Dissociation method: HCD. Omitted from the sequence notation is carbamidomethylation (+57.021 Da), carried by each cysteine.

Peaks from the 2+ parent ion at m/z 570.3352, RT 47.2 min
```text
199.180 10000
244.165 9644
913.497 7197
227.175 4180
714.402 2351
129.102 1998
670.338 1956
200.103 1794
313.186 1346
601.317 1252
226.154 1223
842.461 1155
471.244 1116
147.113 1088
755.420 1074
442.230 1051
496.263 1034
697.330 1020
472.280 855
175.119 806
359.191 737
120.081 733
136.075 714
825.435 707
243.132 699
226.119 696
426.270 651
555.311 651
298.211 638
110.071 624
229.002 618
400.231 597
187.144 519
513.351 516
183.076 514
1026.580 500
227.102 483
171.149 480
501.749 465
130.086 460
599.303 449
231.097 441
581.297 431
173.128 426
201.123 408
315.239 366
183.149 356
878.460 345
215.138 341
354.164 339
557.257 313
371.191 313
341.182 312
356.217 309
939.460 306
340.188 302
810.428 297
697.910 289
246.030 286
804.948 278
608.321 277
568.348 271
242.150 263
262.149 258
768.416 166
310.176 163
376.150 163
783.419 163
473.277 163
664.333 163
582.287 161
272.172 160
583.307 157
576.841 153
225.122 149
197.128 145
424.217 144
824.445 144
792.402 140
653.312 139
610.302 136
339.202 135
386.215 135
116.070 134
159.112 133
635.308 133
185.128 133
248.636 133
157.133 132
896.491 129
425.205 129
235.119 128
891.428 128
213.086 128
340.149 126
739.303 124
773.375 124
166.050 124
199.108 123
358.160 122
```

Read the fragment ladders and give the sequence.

For precursor m/z 570.3352 and charge 2+: neutral mass 1138.656 Da.

Take water plus a proton (19.018) as the start and read the y series from the C-terminus:
y1 147.113: +128.095 = K
y2 244.165: +97.052 = P
y3 359.191: +115.026 = D
y4 472.280: +113.089 = L/I
y5 601.317: +129.037 = E
y6 714.402: +113.085 = L/I
y7 842.461: +128.059 = Q
y8 913.497: +71.036 = A
y9 1026.580: +113.083 = L/I
From the final y ion to the full peptide (MH+): 113.08 = L/I

Stepping through the b ions from the N-terminus, beginning from a proton (1.007):
b2 227.175: +226.168 = maybe L/I + L/I
b3 298.211: +71.036 = A
b4 426.270: +128.059 = Q

Match: LIAQLELDPK, calculated mass 1138.660 Da. The steps do not tell L from I, so the letters chosen there are not shown by the ladders.

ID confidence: very strong
Assigned peaks:
y1-H2O	129.102
y1-NH3	130.086
y1	147.113
internal-IA-CO	157.133
internal-IA	185.128
a2	199.180
internal-AQ	200.103
internal-DP	213.086
internal-LE-CO	215.138
internal-LE-H2O	225.122
y2-H2O	226.154
b2	227.175
internal-QL	242.150
internal-LE	243.132
y2	244.165
b3	298.211
internal-IAQ	313.186
internal-ELD-H2O	340.149
y3-H2O	341.182
internal-LEL	356.217
internal-ELD	358.160
y3	359.191
internal-QLE	371.191
b4	426.270
internal-AQLE	442.230
internal-LELD	471.244
y4	472.280
y5-H2O	583.307
y5	601.317
y6	714.402
y7-H2O	824.445
y7-NH3	825.435
y7	842.461
y8	913.497
y9	1026.580